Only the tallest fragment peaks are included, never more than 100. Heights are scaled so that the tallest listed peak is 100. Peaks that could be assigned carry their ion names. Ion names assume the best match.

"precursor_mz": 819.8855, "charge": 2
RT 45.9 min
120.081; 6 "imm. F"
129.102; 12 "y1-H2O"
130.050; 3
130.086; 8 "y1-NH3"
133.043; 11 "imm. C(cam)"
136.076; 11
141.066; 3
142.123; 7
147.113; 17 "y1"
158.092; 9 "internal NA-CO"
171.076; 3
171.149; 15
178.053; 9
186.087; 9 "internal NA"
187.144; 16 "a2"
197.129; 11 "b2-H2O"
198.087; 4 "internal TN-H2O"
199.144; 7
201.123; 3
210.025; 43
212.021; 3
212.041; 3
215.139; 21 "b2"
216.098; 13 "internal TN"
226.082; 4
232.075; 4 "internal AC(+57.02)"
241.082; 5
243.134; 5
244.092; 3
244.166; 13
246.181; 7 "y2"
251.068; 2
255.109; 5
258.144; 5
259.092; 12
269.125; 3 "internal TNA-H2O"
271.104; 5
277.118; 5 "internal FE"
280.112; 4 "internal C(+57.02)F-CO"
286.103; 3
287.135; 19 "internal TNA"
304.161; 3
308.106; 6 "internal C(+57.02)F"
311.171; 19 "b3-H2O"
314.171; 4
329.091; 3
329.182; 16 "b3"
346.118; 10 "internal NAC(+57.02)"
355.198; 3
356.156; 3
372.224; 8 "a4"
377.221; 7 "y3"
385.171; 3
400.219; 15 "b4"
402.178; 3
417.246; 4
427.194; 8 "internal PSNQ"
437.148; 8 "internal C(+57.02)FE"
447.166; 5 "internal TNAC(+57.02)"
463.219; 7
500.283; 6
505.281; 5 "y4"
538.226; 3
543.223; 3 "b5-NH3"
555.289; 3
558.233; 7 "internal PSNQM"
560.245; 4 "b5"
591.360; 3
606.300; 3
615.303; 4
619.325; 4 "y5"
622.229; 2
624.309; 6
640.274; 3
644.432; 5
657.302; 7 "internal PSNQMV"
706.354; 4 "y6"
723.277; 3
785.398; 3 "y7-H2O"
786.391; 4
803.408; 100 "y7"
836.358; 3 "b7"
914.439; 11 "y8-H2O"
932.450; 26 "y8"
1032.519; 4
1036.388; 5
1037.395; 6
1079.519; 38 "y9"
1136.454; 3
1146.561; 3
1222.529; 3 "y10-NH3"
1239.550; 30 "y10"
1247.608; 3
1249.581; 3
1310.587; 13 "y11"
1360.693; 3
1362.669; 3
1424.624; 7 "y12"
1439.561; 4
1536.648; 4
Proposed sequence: ITNAC(+57.02)FEPSNQMVK, 99%
Molecular formula: C69H111N19O23S2; Explained intensity: 66%; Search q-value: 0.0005; Order not fixed by the main ion series: I1-T2

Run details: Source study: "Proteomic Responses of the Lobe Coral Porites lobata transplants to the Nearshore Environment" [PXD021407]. Taxonomy: Porites lobata. Sample details: material: coral fragment; extract: host S9 post-mitochondrial protein fraction, tryptic digest. The digestion used trypsin. Instrument: Q Exactive; fragmentation: HCD.